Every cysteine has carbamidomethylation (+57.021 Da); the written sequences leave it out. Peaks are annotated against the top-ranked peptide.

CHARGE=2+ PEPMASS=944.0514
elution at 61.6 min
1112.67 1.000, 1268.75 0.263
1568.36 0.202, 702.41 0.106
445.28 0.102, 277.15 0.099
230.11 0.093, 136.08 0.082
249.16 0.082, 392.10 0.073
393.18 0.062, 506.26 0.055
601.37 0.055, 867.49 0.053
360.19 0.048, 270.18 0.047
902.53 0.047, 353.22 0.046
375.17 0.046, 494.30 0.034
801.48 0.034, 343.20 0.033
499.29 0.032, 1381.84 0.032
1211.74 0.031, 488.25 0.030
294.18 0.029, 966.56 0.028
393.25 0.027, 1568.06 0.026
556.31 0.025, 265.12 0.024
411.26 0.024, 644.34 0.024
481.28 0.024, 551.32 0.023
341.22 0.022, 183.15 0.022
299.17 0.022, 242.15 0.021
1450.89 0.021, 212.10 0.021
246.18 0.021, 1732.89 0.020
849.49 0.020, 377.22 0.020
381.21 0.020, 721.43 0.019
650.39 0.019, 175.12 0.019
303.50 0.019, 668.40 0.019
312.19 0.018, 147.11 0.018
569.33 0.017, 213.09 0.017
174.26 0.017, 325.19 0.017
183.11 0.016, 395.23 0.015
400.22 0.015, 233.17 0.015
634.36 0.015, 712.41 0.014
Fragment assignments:
| m/z | ion |
|---|---|
| 136.08 | Y immonium |
| 147.11 | y1 |
| 212.10 | int(TQ-H2O) |
| 230.11 | int(TQ) |
| 242.15 | int(QL) |
| 246.18 | y2 |
| 249.16 | a2 |
| 265.12 | int(YT) |
| 270.18 | int(LGV) |
| 277.15 | b2 |
| 294.18 | int(PIT-H2O) |
| 299.17 | int(QLG) |
| 312.19 | int(PIT) |
| 325.19 | int(TQL-H2O) |
| 343.20 | int(TQL) |
| 360.19 | b3-H2O |
| 375.17 | int(YTQ-H2O) |
| 393.18 | int(YTQ) |
| 400.22 | int(TQLG) |
| 411.26 | int(VPIT) |
| 445.28 | y4 |
| 488.25 | b4-H2O |
| 506.26 | b4 |
| 569.33 | int(PITVTG) |
| 601.37 | y6 |
| 702.41 | y7 |
| 801.48 | y8 |
| 902.53 | y9 |
| 1112.67 | y11 |
| 1211.74 | y12 |
| 1268.75 | y13 |
| 1381.84 | y14 |
Top candidate: IYTQLGVPITVTGVAQVK (prob. 0.99)
PTMs: none | Chemical formula: C87H147N21O25 | Theoretical neutral mass: 1886.0877 Da | Precursor error: +0.3 ppm | Share of listed intensity explained: 73% | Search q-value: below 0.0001 | Protein's organism: Schistosoma mansoni | Observed mass: 1886.088 Da

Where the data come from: Species sampled: Schistosoma mansoni. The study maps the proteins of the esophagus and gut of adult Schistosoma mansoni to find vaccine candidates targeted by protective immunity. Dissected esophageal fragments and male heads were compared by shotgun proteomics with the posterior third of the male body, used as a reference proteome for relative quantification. Recorded for this sample: material: esophageal fragment; time: adult, 45 days after mouse infection. Digestion of the proteins employed trypsin.